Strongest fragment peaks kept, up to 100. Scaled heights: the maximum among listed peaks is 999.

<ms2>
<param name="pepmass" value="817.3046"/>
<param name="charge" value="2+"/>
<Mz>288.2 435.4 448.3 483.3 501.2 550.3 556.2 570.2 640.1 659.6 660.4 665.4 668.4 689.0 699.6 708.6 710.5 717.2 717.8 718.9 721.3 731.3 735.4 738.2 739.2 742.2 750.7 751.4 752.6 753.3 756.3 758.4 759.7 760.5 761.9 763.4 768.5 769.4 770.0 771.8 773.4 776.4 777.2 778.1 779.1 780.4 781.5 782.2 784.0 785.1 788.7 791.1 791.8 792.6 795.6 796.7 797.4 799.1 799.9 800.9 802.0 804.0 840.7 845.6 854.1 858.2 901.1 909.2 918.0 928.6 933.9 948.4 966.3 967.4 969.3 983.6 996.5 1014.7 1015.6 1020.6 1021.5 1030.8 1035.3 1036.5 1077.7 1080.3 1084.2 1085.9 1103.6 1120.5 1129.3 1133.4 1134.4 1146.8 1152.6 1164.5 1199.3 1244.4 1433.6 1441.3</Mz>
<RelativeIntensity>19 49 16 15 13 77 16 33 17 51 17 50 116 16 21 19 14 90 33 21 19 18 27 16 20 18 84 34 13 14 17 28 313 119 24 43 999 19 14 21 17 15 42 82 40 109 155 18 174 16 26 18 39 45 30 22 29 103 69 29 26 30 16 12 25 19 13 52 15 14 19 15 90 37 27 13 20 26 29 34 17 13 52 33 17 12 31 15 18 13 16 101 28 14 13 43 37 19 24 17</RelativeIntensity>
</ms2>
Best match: AEGNES[Phospho]GEDDDFLR
Confidence: 0.99
Mods: phosphorylation on S6; Chemical formula: C62H93N18O32P; Theoretical neutral mass: 1632.5941 Da; Error: +0.3 ppm; Bond coverage: 7 of 13; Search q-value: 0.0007; Precursor neutral mass: 1632.595 Da
Explained peaks: y3 at 435.4, y4 at 550.3, b6-H3PO4 at 570.2, y5 at 665.4, b6 or y12-H3PO4²⁺ at 668.4, y12²⁺ at 717.2, b8-H3PO4 at 756.3, y6-NH3 at 763.4, precursor-H3PO4²⁺ at 768.5, y6 at 780.4, y8 at 966.3, y8 13C at 967.4, b9 at 969.3, b10 at 1084.2, y9 at 1133.4, y9 13C at 1134.4, y10-H3PO4 at 1164.5, b11 at 1199.3, y12 at 1433.6

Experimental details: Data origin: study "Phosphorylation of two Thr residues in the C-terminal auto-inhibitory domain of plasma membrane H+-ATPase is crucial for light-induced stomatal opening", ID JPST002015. Source organism: Arabidopsis thaliana. Sample details: material: guard cell protoplasts; extract: phosphopeptides (HAMMOC enrichment). Digestion was done with trypsin. Measured on LTQ Orbitrap. Fragment tolerance: 0.5 m/z.